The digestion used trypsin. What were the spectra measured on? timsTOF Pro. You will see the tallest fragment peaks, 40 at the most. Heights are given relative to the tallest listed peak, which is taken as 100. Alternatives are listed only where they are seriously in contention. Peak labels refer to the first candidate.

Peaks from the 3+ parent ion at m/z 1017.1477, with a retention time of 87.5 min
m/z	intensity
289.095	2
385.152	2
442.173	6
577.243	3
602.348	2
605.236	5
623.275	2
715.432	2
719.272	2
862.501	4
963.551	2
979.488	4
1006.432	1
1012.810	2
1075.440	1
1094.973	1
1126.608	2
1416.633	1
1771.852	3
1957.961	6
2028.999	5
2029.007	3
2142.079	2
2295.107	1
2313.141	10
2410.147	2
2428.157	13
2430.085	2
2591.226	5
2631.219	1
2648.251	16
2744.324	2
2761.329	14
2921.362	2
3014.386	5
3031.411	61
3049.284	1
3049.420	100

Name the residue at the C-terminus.
Lysine, written K.

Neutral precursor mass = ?
3048.421 Da; that is (m/z − 1.00728) times 3.

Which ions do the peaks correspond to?
y(5) 602.348, y(6) 715.432, y(7) 862.501, y(8) 963.551, y(9) 1126.608, y(14) 1771.852, y(16) 1957.961, y(16)++ 979.488, y(17) 2028.999, y(18) 2142.079, y(20) 2313.141, y(21) 2428.157, y(22) 2591.226, y(23) 2648.251, y(24) 2761.329, y(25) 2921.362, b(2) 289.095, y(20)-H2O 2295.107, y(21)-H2O 2410.147, y(23)-NH3 2631.219, y(24)-NH3 2744.324, b(3)-NH3 385.152, b(4)-NH3 442.173, b(5)-NH3 605.236, b(6)-H2O 719.272, b(10)-NH3 1075.440, b(21)-H2O 2430.085, precursor 3049.420

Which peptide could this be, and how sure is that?
QC[Carbamidomethyl]LGYDGNLASVHSYEEYTFIQDLVK
Confidence: 99%
Runners-up: nothing close

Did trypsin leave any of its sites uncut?
Missed sites: 0.

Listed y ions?
y5, y6, y7, y8, y9, y14, y16, y17, y18, y20, y21, y22, y23, y24 and y25.